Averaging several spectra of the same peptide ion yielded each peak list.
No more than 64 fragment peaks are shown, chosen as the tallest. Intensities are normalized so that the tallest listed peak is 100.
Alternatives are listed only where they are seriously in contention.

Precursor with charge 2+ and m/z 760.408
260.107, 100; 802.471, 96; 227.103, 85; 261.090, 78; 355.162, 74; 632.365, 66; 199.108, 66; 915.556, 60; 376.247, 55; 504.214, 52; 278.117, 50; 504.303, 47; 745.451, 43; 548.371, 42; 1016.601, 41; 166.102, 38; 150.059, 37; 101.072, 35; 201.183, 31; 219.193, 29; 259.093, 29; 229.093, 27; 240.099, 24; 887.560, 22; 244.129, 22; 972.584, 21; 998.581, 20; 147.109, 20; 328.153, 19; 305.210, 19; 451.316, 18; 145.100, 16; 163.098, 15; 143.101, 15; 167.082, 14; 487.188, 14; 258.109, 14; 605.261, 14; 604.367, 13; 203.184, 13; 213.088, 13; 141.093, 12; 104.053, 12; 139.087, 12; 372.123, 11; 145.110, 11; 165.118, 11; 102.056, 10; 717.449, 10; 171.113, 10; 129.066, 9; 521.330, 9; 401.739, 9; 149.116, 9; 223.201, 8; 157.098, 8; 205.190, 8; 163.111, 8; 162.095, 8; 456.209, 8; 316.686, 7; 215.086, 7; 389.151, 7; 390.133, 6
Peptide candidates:
1. (itraq8)-AQQLGITPEQM [very strong, 99%]
Backbone bonds with an ion: 9 of 10
Protein match: Methionine--tRNA ligase (metG, P00959)
Position in protein: 63-73
Order not shown by the fragments: P8-E9
Assignments:
101.072  Imm-Q
102.056  Imm-E
104.053  Imm-M
150.059  y1+
171.113  LG internal
199.108  TP internal
227.103  PE internal
240.099  EQ-H2O internal
258.109  EQ internal
260.107  y2-H2O+
261.090  y2-NH3+
278.117  y2+
305.210  whole tag
328.153  TPE internal
355.162  PEQ internal
376.247  b1+
389.151  y3-H2O+
390.133  y3-NH3+
456.209  TPEQ internal
487.188  y4-NH3+
504.214  y4+
504.303  b2+
604.367  a3+
605.261  y5+
632.365  b3+
717.449  a4+
745.451  b4+
802.471  b5+
887.560  a6+
915.556  b6+
998.581  b7-H2O+
1016.601  b7+

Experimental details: Sampled organism(s): Escherichia coli. The technique used to fragment the peptides was HCD.